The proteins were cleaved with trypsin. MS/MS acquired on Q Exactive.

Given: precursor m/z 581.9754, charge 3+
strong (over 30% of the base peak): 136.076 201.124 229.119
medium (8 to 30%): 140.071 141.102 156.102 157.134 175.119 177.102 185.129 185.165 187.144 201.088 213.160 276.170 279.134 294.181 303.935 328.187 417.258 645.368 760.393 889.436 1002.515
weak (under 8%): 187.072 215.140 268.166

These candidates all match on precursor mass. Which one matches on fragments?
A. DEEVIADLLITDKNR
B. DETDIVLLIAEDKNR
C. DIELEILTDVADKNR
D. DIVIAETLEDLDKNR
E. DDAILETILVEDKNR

Answer D: DIVIAETLEDLDKNR.

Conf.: 99%
Fragment matches:
ion	m/z
int(IA-CO)	157.134
y1	175.119
int(IA)	185.129
int(IV-CO)	185.165
int(TL-CO)	187.144
int(AE)	201.088
a2	201.124
int(IV)	213.160
int(TL)	215.140
b2	229.119
b3	328.187
y3	417.258
y5	645.368
y6	760.393
y7	889.436
y8	1002.515